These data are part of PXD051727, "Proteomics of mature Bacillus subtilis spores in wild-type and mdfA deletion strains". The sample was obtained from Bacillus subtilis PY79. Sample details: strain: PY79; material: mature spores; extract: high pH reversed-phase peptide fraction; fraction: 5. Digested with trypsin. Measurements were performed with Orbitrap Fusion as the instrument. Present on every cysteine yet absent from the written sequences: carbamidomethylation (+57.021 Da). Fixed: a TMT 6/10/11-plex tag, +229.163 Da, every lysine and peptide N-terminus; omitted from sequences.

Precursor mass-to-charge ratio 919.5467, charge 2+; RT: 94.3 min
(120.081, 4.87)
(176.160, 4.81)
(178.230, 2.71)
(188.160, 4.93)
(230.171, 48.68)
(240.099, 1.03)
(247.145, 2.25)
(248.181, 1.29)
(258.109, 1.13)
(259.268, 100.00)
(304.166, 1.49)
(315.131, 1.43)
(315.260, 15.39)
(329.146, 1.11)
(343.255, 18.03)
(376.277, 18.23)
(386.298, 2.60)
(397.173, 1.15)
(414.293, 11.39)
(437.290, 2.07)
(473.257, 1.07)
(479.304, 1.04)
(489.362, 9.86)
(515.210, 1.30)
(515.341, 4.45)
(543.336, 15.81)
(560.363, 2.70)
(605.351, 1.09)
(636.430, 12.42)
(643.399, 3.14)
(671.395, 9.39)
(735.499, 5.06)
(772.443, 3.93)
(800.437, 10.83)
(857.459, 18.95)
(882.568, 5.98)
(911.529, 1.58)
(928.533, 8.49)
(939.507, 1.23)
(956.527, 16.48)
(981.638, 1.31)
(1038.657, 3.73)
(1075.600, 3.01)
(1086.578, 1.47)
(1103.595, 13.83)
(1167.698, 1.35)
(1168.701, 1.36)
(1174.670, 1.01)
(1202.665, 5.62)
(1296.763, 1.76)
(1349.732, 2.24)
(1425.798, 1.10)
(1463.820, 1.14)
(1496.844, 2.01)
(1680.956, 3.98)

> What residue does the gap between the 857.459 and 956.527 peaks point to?
Difference 99.068, in line with valine (V) (residue mass 99.068).

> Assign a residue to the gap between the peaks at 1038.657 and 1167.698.
The residue matching the gap of 129.041 is glutamate (E), residue mass 129.043.

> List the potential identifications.
* IAEQEGVFVFLK, probability 0.99

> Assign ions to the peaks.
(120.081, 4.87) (F immonium)
(176.160, 4.81) (?)
(178.230, 2.71) (?)
(188.160, 4.93) (?)
(230.171, 48.68) (whole tag)
(240.099, 1.03) (internal EQ-H2O)
(247.145, 2.25) (internal VF)
(248.181, 1.29) (?)
(258.109, 1.13) (internal EQ)
(259.268, 100.00) (?)
(304.166, 1.49) (internal GVF)
(315.131, 1.43) (internal QEG)
(315.260, 15.39) (a1)
(329.146, 1.11) (internal AEQ)
(343.255, 18.03) (b1)
(376.277, 18.23) (y1)
(386.298, 2.60) (a2)
(397.173, 1.15) (?)
(414.293, 11.39) (b2)
(437.290, 2.07) (?)
(473.257, 1.07) (?)
(479.304, 1.04) (?)
(489.362, 9.86) (y2)
(515.210, 1.30) (?)
(515.341, 4.45) (a3)
(543.336, 15.81) (b3)
(560.363, 2.70) (?)
(605.351, 1.09) (?)
(636.430, 12.42) (y3)
(643.399, 3.14) (a4)
(671.395, 9.39) (b4)
(735.499, 5.06) (y4)
(772.443, 3.93) (a5)
(800.437, 10.83) (b5)
(857.459, 18.95) (b6)
(882.568, 5.98) (y5)
(911.529, 1.58) (?)
(928.533, 8.49) (a7)
(939.507, 1.23) (b7-NH3)
(956.527, 16.48) (b7)
(981.638, 1.31) (y6)
(1038.657, 3.73) (y7)
(1075.600, 3.01) (a8)
(1086.578, 1.47) (b8-NH3)
(1103.595, 13.83) (b8)
(1167.698, 1.35) (y8)
(1168.701, 1.36) (y8 13C)
(1174.670, 1.01) (a9)
(1202.665, 5.62) (b9)
(1296.763, 1.76) (?)
(1349.732, 2.24) (b10)
(1425.798, 1.10) (?)
(1463.820, 1.14) (?)
(1496.844, 2.01) (?)
(1680.956, 3.98) (?)

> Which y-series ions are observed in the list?
y1, y2, y3, y4, y5, y6, y7 and y8.

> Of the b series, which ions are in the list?
b1, b2, b3, b4, b5, b6, b7, b8, b9 and b10.

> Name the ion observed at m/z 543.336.
The signal at m/z 543.336 corresponds to b3, namely the first 3 residues (IAE), charge 1+.